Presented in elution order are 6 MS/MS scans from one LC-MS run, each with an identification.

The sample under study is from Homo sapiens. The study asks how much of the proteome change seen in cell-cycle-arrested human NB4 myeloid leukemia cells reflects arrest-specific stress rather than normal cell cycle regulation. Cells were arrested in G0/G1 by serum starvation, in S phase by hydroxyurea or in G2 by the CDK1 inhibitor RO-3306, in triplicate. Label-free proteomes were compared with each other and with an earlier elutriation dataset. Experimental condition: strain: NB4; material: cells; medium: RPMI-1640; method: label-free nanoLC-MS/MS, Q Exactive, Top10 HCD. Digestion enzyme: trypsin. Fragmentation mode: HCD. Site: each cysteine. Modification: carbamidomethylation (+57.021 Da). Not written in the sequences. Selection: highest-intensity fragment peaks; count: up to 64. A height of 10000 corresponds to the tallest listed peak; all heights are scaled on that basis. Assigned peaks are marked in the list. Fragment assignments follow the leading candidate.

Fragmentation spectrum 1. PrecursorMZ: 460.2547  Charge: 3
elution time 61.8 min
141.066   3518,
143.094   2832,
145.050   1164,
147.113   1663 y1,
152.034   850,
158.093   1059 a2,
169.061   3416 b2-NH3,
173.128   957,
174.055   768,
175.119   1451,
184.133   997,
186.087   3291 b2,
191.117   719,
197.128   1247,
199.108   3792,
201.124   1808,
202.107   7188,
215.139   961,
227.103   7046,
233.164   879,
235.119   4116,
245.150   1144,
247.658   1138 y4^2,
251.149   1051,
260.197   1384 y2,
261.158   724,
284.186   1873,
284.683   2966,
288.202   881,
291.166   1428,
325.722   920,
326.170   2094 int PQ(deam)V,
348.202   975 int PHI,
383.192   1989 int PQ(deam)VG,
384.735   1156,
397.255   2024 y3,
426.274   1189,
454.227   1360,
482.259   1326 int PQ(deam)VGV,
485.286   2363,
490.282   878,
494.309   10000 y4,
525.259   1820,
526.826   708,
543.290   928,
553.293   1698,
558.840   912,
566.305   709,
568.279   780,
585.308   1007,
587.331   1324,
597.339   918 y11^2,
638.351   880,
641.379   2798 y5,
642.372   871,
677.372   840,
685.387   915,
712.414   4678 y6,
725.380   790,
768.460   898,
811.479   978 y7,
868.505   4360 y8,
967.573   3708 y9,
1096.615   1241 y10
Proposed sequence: ANPQ(deam)VGVAFPHIK
Conf.: confident
Could also be: none

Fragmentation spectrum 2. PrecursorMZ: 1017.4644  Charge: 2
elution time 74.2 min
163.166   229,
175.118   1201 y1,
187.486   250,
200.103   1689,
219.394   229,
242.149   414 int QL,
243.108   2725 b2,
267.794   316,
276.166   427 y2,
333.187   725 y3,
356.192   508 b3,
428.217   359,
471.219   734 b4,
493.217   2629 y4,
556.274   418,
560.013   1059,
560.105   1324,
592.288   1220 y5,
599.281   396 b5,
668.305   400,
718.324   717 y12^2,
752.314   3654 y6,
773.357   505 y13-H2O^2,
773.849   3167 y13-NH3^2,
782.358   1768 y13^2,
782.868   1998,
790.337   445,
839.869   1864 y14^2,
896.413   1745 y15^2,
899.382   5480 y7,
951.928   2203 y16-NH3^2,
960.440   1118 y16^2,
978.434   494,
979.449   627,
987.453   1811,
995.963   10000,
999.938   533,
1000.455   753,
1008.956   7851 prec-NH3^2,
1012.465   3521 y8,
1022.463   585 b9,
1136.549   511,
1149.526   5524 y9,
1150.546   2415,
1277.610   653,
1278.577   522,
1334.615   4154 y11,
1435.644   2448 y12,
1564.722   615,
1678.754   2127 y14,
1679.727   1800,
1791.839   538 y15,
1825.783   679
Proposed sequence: (carb)-AQLDQTGQHLFCVCGTR
Conf.: confident
Could also be: none

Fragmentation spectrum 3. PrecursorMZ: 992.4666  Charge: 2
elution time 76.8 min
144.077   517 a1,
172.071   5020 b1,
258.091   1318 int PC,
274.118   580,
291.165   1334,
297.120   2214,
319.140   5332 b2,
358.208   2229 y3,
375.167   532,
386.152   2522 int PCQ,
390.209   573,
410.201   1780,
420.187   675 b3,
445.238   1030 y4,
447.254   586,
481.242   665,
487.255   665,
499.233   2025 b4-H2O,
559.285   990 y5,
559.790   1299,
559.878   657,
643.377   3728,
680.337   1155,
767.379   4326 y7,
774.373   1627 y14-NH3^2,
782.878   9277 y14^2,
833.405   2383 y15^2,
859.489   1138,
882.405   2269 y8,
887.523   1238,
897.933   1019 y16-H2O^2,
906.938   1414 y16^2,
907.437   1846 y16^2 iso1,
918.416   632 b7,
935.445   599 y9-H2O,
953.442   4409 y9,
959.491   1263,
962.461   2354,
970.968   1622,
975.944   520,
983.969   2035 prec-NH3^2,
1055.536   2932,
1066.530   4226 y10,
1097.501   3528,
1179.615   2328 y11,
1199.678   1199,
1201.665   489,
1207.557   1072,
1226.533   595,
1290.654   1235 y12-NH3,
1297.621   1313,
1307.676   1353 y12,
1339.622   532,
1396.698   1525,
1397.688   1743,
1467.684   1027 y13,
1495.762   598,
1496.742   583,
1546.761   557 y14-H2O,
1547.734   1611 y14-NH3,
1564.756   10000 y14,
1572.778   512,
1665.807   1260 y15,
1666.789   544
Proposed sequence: (carb)-QFTPCQLLADHANSPNK
Conf.: confident
Could also be: none

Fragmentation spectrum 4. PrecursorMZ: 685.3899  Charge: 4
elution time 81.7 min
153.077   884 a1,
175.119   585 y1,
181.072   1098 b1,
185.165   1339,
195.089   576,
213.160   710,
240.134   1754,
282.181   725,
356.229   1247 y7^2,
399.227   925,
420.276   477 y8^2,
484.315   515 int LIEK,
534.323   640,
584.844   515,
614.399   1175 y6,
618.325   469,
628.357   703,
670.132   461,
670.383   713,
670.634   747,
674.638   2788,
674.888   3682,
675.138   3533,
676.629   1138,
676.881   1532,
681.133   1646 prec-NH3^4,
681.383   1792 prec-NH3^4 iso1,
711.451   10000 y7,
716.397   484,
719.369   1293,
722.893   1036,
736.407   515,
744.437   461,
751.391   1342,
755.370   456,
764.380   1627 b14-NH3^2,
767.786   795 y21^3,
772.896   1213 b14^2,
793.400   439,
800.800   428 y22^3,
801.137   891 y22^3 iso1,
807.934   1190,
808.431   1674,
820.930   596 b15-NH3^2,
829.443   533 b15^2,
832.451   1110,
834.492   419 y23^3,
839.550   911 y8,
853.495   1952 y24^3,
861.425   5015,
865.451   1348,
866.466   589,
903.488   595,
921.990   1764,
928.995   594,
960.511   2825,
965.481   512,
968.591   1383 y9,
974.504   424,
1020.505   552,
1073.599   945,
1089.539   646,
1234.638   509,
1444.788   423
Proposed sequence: (carb)-HGTVASRPPVQIEELIEKPGGIIVR
Conf.: probable
Could also be: none

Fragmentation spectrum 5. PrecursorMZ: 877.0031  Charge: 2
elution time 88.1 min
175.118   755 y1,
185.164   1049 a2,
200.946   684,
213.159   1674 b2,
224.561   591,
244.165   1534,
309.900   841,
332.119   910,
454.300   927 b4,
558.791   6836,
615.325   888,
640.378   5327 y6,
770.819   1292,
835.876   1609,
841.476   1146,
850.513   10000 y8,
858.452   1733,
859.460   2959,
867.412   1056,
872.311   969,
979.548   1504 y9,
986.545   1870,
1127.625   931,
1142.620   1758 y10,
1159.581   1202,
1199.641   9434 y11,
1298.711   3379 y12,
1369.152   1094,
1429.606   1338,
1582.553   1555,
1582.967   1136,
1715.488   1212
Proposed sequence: VLIQVGYEPLPPTIGR via the M+1 peak
Conf.: probable
Could also be: none

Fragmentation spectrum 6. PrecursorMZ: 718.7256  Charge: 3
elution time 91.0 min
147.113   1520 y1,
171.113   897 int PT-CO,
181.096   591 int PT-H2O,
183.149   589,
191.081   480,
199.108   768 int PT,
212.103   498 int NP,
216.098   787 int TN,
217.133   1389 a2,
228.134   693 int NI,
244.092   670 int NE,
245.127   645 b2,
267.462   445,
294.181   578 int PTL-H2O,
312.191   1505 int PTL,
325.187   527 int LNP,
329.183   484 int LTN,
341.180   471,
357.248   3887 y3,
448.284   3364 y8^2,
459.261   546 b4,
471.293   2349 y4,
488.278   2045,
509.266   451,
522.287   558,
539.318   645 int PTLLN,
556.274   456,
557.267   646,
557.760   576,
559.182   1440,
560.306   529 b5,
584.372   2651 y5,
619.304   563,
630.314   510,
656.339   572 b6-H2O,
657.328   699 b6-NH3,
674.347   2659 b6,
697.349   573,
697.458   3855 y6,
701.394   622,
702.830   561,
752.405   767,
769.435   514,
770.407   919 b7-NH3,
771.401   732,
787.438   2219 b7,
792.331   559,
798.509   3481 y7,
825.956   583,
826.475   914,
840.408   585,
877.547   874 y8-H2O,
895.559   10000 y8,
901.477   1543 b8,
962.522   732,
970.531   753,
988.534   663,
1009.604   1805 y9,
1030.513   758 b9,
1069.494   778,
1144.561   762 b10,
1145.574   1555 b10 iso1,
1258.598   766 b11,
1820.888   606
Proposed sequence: FPTLTNINENNPTLLNPIK via the M+1 peak
Conf.: probable
Could also be: none